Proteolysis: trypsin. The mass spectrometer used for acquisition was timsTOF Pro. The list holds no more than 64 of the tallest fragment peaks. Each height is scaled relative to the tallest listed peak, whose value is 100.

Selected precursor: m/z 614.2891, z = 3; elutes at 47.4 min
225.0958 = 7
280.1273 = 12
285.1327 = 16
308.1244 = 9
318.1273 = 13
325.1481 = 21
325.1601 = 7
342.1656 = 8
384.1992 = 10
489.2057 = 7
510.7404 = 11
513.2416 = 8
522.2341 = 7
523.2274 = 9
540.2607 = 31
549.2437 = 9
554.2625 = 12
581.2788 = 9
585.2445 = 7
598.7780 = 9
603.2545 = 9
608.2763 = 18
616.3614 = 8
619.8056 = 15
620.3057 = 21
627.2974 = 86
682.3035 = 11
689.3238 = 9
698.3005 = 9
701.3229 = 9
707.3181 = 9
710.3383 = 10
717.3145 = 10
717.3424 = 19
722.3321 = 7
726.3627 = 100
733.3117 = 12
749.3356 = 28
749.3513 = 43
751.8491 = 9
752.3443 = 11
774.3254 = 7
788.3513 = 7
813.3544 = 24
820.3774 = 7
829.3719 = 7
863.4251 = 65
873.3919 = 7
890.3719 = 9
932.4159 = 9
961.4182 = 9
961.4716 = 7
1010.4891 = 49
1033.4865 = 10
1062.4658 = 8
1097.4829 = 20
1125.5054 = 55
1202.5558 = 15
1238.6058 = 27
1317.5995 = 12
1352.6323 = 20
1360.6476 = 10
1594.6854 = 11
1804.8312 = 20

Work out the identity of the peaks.
540.2607 -> y4, 627.2974 -> y5 +S, 726.3627 -> y6 +V, 863.4251 -> y7 +H, 1010.4891 -> y8 +F, 1125.5054 -> y9 +D, 1238.6058 -> y10 +L, 619.8056 -> y10^2, 1352.6323 -> y11 +N, 489.2057 -> b4, 603.2545 -> b5 +N, 554.2625 -> y9-H2O^2, 225.0958 -> b2-H2O, 325.1481 -> b3-NH3, 585.2445 -> b5-H2O, 813.3544 -> b7-H2O, 961.4182 -> b8-NH3, 1097.4829 -> b9-H2O, 549.2437 -> b9-H2O^2, 598.7780 -> b10-H2O^2, 707.3181 -> b12-NH3^2, 608.2763 -> p-H2O^3, 285.1327 -> int FH, 318.1273 -> int SET, 384.1992 -> int FHV, 513.2416 -> int LDFH, 620.3057 -> y10^2 isotope

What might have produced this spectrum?
1. QNVM[Oxidation]NLDFHVSETYK, probability 99%

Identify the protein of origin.
Antithrombin-III (A0A8C2AQ65, Cyprinus carpio), residues 269 to 283; number of other genes with the same peptide: 4.